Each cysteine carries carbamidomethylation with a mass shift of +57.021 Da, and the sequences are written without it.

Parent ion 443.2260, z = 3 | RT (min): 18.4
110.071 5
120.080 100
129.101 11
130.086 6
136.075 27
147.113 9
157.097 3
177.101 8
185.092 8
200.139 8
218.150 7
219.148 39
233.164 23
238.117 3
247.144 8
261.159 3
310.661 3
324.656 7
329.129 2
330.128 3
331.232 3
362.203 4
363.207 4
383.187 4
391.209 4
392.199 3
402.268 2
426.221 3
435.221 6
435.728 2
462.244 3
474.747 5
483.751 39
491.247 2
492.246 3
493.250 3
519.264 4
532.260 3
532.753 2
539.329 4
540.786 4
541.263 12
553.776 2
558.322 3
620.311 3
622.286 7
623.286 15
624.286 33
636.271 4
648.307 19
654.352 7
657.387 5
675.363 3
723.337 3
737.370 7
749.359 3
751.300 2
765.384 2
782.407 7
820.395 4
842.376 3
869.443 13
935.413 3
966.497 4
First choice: FVDPSQDHALAK
Probability correct: 99%
Modified residues: none; Formula: C59H90N16O19; Precursor error: -0.5 ppm; Matched intensity: 58%; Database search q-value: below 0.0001; Source protein: Afadin (AFDN, P55196); Location: 499-510; Species: Homo sapiens
Identified fragments: 110.07 = imm. H | 120.08 = imm. F | 129.10 = y1-H2O+ | 130.09 = y1-NH3+ | 147.11 = y1+ | 157.10 = internal-PS-CO | 185.09 = internal-PS | 200.14 = y2-H2O+ | 218.15 = y2+ | 219.15 = a2+ | 247.14 = b2+ | 331.23 = y3+ | 402.27 = y4+ | 426.22 = y8-H2O++ | 435.22 = y8++ | 474.75 = y9-H2O++ | 483.75 = y9++ | 532.26 = y10-H2O++ | 532.75 = y10-NH3++ | 539.33 = y5+ | 541.26 = y10++ | 636.27 = internal-PSQDHA | 654.35 = y6+ | 765.38 = y7-NH3+ | 782.41 = y7+ | 869.44 = y8+ | 966.50 = y9+
Probably mixed in: FIMESGAK, charge 2, m/z 441.72; its peaks: 261.16 = b2+ | 362.20 = y4+ | 392.20 = b3+ | 491.25 = y5+ | 622.29 = y6+

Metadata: Taxon: Homo sapiens. Conditions of this sample: material: colon biopsy tissue; clinical group: severe ulcerative colitis; treatment: none (no infliximab history). Proteins were subjected to digestion with trypsin. Peptides were fragmented with HCD and the spectra were recorded on Orbitrap Exploris 480.